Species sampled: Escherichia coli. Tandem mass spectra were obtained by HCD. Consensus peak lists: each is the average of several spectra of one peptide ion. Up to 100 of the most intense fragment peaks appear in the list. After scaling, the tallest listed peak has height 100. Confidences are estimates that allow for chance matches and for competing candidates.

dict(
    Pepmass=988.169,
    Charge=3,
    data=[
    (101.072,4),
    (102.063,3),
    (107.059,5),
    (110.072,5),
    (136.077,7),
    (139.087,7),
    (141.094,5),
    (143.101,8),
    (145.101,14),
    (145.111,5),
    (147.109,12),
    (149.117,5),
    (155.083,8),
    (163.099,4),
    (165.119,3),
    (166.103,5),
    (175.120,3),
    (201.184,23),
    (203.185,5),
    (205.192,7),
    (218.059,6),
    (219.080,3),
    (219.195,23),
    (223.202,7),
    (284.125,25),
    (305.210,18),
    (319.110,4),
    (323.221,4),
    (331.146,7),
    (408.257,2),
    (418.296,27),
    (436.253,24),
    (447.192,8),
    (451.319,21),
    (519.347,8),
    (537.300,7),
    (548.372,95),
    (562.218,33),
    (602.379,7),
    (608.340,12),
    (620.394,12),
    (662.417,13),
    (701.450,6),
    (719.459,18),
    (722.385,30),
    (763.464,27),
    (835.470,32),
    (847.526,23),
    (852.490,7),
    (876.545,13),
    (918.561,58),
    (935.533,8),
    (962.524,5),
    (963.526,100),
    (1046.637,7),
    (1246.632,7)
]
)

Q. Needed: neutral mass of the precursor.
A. Computed: 2961.485 Da. Method: (m/z − 1.00728) × 3.

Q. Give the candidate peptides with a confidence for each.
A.
- (+304.21)-MTANLQPGEYDMTC(+57.02)GLLTNPK(+304.21) | 0.99

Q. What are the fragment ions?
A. y1 +K(+304.21) at 451.319, y2 +P at 548.372, y3 +N at 662.417, y4 +T at 763.464, y5 +L at 876.545, y7 +GL at 1046.637, b1 +(+304.21)-M at 436.253, b2 +T at 537.300, b3 +A at 608.340, b4 +N at 722.385, b5 +L at 835.470, b6 +Q at 963.526, b9 +PGE at 1246.632, a1 at 408.257, a6 at 935.533, internal PG at 155.083, internal C(+57.02)G at 218.059, internal PGE at 284.125, internal TC(+57.02)G at 319.110, internal C(+57.02)GL at 331.146, internal PGEY at 447.192, internal PGEYD at 562.218, imm(Q) at 101.072, imm(Y) at 136.077, whole tag at 305.210

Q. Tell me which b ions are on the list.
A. b1, b2, b3, b4, b5, b6 and b9.

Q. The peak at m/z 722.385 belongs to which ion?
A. That peak, m/z 722.385, is b4: the first 4 residues (MTAN), charge 1+.